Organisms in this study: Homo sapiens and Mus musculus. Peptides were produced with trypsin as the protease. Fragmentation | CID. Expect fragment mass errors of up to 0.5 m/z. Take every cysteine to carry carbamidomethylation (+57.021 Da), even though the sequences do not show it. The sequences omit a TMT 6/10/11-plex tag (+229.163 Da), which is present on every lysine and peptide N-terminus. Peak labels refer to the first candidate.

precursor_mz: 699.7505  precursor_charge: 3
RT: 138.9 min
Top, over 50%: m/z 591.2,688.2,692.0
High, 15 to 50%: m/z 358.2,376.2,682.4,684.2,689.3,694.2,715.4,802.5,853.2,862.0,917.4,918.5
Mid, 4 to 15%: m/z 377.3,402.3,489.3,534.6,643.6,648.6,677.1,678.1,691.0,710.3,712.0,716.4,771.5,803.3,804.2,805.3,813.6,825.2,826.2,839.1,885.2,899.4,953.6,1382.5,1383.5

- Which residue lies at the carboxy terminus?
  Lysine, symbol K.

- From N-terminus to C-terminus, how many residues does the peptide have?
  14 residues long.

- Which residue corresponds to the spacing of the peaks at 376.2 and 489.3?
  That is a gap of 113.1, so it matches leucine or isoleucine (L/I) (residue mass 113.1).

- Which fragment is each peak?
  y1 = 376.2 | y2 = 489.3 | y4 = 715.4 | y5 = 802.5 | y6 = 917.4 | b6 = 953.6 | b7(2+) = 534.6 | b8(2+) = 591.2 | b9(2+) = 648.6 | b10(2+) = 692.0 | b12(2+) = 805.3 | b13(2+) = 862.0 | y6-H2O = 899.4 | y4(2+) or y1-H2O = 358.2 | y1+i = 377.3 | y4+i = 716.4 | y5+i = 803.3

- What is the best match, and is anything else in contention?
  LLQQLQNLDSPELK - 0.99